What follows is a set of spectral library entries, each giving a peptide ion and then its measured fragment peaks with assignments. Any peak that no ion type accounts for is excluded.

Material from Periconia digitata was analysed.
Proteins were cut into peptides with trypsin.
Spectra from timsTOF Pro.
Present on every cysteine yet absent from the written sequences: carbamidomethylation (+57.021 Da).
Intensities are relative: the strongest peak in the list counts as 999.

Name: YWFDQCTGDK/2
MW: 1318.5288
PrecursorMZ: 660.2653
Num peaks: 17
319.1580 18 y3
322.1520 183 a2
350.1460 128 b2
420.2070 22 y4
497.2170 15 b3
578.7370 64 y9²⁺
612.2430 14 b4
691.2670 42 y6-NH3
708.2940 95 y6
740.3040 13 b5
806.2900 22 y7-NH3
823.3180 376 y7
952.3770 29 y8-H2O
970.3900 999 y8
1139.4320 91 y9-NH3
1156.4680 100 y9
1319.5260 448 p
Probability: 0.99

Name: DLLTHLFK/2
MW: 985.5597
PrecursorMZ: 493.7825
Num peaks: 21
201.1220 30 a2
229.1150 13 b2
251.1470 12 int HL
294.1760 16 y2
324.1860 22 b3-H2O
342.1940 16 b3
352.1930 89 int LTH
407.2620 37 y3
484.7770 22 p-H2O²⁺
485.2800 40 p-NH3²⁺
499.2590 32 int THLF
544.3270 36 y4
562.2910 14 b5-H2O
580.3000 41 b5
645.3650 604 y5
693.3970 62 b6
740.4380 70 y6-H2O
758.4510 999 y6
840.4440 26 b7
871.5380 41 y7
986.5580 396 p
Probability: 0.99